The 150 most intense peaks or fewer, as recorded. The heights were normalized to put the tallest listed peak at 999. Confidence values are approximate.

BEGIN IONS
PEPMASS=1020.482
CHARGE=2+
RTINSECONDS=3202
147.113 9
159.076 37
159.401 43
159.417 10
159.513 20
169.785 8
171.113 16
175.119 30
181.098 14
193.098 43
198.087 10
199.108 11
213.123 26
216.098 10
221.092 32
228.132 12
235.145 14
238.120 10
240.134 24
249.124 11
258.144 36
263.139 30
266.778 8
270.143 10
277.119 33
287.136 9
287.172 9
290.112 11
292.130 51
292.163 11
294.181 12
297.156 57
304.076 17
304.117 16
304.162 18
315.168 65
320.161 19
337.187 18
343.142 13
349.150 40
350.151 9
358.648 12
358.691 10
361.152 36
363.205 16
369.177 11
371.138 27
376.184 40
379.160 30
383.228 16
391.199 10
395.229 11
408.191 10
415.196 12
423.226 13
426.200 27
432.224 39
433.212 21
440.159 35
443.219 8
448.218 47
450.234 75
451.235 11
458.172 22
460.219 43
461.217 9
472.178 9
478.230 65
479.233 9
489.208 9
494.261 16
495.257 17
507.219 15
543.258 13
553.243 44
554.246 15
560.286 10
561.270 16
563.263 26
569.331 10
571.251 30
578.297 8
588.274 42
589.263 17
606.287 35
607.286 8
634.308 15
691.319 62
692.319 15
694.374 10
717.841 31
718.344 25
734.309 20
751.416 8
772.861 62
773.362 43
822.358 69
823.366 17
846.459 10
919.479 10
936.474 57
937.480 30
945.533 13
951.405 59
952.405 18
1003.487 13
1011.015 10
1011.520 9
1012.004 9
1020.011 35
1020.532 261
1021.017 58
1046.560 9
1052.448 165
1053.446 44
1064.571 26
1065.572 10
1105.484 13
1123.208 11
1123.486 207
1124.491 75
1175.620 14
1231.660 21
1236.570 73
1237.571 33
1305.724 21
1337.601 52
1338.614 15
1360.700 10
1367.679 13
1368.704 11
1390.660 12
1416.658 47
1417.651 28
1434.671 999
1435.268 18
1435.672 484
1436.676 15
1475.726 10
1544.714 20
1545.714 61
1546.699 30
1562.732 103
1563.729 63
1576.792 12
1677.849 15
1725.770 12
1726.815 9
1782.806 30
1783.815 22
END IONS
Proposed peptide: SAVGYQPTLATEMGAMQER
Match confidence: secure, 99%
Modifications: none | Chemical formula: C85H138N24O30S2 | Share of listed intensity explained: 71% | Bonds covered: 16 of 18 | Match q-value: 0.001 | Neutral mass: 2038.949 Da | Peptide ends: one end was not made by the enzyme
Matched peaks:
| m/z | ion |
|---|---|
| 159.076 | b2+ |
| 171.113 | internal AV |
| 175.119 | y1+ |
| 181.098 | internal PT-H2O |
| 193.098 | internal GY-CO |
| 199.108 | internal PT |
| 221.092 | internal GY |
| 228.132 | internal AVG |
| 240.134 | b3-H2O+ |
| 258.144 | b3+ |
| 287.136 | y2-NH3+ |
| 287.172 | a4+ |
| 292.130 | internal YQ |
| 297.156 | b4-H2O+ |
| 304.162 | y2+ |
| 315.168 | b4+ |
| 320.161 | internal VGY |
| 349.150 | internal GYQ |
| 350.151 | internal GYQ 13C |
| 383.228 | internal PTLA |
| 391.199 | internal AVGY |
| 415.196 | y3-NH3+ |
| 432.224 | y3+ |
| 448.218 | internal VGYQ |
| 450.234 | a5+ |
| 451.235 | a5+ 13C |
| 460.219 | b5-H2O+ |
| 478.230 | b5+ |
| 479.233 | b5+ 13C |
| 553.243 | y10-H2O++ |
| 563.263 | y4+ |
| 578.297 | a6+ |
| 588.274 | b6-H2O+ |
| 589.263 | b6-NH3+ |
| 606.287 | b6+ |
| 607.286 | b6+ 13C |
| 691.319 | y6+ |
| 692.319 | y6+ 13C |
| 717.841 | y13++ |
| 718.344 | y13++ 13C |
| 772.861 | y14-H2O++ |
| 773.362 | y14-H2O++ 13C |
| 822.358 | y7+ |
| 823.366 | y7+ 13C |
| 951.405 | y8+ |
| 952.405 | y8+ 13C |
| 1052.448 | y9+ |
| 1053.446 | y9+ 13C |
| 1105.484 | y10-H2O+ |
| 1123.486 | y10+ |
| 1124.491 | y10+ 13C |
| 1236.570 | y11+ |
| 1237.571 | y11+ 13C |
| 1337.601 | y12+ |
| 1338.614 | y12+ 13C |
| 1416.658 | y13-H2O+ |
| 1417.651 | y13-H2O+ 13C |
| 1434.671 | y13+ |
| 1435.672 | y13+ 13C |
| 1436.676 | y13+ 13C2 |
| 1544.714 | y14-H2O+ |
| 1545.714 | y14-NH3+ |
| 1562.732 | y14+ |
| 1563.729 | y14+ 13C |
| 1725.770 | y15+ |
| 1782.806 | y16+ |
| 1783.815 | y16+ 13C |

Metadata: Organism of origin: Maribacter sp. MAR_2009_72. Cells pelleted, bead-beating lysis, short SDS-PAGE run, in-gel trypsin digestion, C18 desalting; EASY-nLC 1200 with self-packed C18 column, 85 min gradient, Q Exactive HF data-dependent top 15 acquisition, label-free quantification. Sample conditions: strain: MAR_2009_72 (DSM 29384); material: cells; medium: HaHa_100V with 0.3 g/L casamino acids; treatment: galactose; dose: 2 g/L; time: harvest at OD600 0.25. Proteolytic enzyme: trypsin. Tandem mass spectra were obtained on Q Exactive HF by means of HCD fragmentation.